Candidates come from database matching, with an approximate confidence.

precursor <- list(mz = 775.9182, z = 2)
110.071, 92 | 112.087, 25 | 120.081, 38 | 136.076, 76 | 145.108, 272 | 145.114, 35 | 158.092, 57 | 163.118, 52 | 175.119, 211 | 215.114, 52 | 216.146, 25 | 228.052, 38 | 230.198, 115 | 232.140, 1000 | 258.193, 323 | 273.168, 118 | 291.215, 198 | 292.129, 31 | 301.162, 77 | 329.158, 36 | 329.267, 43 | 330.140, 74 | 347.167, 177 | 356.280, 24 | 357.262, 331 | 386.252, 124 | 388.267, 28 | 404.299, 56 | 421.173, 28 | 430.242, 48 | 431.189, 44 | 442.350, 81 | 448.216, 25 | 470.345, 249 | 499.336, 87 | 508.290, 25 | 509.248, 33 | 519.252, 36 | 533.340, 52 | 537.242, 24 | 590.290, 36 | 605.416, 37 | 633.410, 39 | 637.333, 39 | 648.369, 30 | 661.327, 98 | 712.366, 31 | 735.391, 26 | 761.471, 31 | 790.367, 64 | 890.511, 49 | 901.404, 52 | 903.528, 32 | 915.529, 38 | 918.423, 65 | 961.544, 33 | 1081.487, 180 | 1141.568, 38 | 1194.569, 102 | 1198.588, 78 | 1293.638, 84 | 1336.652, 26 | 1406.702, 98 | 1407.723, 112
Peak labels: y1 at 175.119; y2 at 232.140; y3 at 347.167; y4 at 448.216; y5 at 519.252; y6 at 590.290; y7 at 661.327; y8 at 790.367; y9 at 918.423; y10 at 1081.487; y11 at 1194.569; y12 at 1293.638; b1 at 258.193; b2 at 357.262; b3 at 470.345; b4 at 633.410; b5 at 761.471; b6 at 890.511; b7 at 961.544; y1-NH3 at 158.092; y2-NH3 at 215.114; y3-H2O at 329.158; y3-NH3 at 330.140; y4-NH3 at 431.189; y9-NH3 at 901.404; a1 at 230.198; a2 at 329.267; a3 at 442.350; a4 at 605.416; internal YQ at 292.129; internal YQE at 421.173; immonium R-NH3 at 112.087; immonium Y at 136.076; intact tag at 145.108
Putative peptide: (itraq4)-LVLYQEAAATN(deam)GR
Match probability: 99%
Mods: an iTRAQ 4-plex tag on the N-terminus and deamidation on N11 | Formula: C65[13C]3H111N18[15N]O22 | Mass error: -0.2 ppm | Intensity explained: 71% | Backbone bonds with an ion: 12 of 12 | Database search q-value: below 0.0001 | Organism: Mus musculus | Neutral mass: 1549.822 Da

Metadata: The sample was prepared from Mus musculus. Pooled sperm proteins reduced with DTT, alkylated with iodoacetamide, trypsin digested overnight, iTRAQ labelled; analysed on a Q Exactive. Recorded for this sample: material: sperm; itraq mix: Cmtm4 knockout and wild type. The protease here was trypsin. Instrument for these spectra: Q Exactive.